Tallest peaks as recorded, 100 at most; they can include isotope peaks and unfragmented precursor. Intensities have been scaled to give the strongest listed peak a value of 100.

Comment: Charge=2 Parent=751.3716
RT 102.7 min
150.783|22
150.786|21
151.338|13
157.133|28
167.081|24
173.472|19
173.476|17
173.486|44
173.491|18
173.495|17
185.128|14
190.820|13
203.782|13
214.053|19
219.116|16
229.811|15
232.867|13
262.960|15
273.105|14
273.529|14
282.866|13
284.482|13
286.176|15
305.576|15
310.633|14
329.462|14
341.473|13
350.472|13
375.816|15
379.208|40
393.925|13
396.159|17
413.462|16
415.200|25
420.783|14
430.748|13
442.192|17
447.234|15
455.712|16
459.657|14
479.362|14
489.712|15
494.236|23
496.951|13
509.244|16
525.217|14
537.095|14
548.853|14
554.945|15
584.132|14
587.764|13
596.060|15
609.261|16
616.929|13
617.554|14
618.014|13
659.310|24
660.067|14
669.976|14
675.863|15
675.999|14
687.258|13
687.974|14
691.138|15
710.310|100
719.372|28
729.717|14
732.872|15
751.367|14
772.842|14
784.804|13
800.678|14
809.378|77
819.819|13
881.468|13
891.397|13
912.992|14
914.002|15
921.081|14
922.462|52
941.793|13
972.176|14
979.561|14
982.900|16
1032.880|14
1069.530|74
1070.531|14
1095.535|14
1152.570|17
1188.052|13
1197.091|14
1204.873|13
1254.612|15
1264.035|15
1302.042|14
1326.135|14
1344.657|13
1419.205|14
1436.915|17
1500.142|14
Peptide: ALTM[Oxidation]FLVTDDGFR, firm
Chemical formula: C67H104N16O21S
Precursor error: +0.3 ppm
Explained intensity: 33%
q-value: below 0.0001
Protein match: FAS1 domain-containing protein (CHLRE_09g394200v5, A0A2K3DDA0)
Residues: 63-75
Species: Chlamydomonas reinhardtii
Observed mass: 1500.729 Da
Order not shown by the fragments: A1-L2, G11-R13
Peak identities:
| m/z | ion |
|---|---|
| 379.208 | y3 |
| 494.236 | y4 |
| 609.261 | y5 |
| 710.310 | y6 |
| 809.378 | y7 |
| 922.462 | y8 |
| 1069.530 | y9 |
| 659.310 | y11++ |
| 185.128 | b2 |
| 286.176 | b3 |
| 1152.570 | y10-CH4SO |
| 415.200 | b4-H2O |
| 157.133 | a2 |
| 719.372 | p-CH4SO++ |
| 751.367 | p++ |
| 396.159 | int(TM[Oxidation]F) |
| 509.244 | int(LTM[Oxidation]F) |
| 1070.531 | y9 isotope |

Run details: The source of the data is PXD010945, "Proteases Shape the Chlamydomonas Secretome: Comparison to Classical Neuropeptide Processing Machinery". Sample organism: Chlamydomonas reinhardtii. Conditions of this sample: material: soluble secretome of mating gametes; extract: SDS-PAGE gel slice, tryptic digest. The protease used was trypsin. Mass spectrometer: Orbitrap Fusion.